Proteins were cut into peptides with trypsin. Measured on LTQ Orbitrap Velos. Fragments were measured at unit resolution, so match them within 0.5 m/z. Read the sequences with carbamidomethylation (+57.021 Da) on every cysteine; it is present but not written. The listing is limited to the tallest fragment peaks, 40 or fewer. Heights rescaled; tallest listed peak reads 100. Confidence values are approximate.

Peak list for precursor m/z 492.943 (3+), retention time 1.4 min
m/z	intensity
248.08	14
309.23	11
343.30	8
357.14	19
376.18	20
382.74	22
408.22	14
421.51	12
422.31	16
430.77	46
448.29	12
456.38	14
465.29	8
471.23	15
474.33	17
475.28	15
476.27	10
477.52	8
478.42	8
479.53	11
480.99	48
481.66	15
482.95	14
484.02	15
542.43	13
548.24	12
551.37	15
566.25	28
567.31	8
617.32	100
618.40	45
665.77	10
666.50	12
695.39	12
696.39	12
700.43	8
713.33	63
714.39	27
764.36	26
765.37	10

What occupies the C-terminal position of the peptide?
It is lysine (K).

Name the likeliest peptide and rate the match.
{"QLPLNFFQIQTK": "firm"}

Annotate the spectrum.
y_2 at 248.08; y_3 at 376.18; y_5 at 617.32; y_5++ at 309.23; y_6 at 764.36; y_6++ at 382.74; y_7++ at 456.38; b_5 at 566.25; b_6 at 713.33; b_6++ at 357.14; b_7++ at 430.77; b_9++ at 551.37; y_4-H2O at 471.23; b_5-H2O at 548.24; b_9-H2O++ at 542.43; b_5 M+1 at 567.31; b_6 M+1 at 714.39; y_6 M+1 at 765.37

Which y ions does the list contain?
y2, y3, y5, y6 and y7.

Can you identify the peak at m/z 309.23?
m/z 309.23, ion y_5++, the last 5 residues (QIQTK), charge 2+.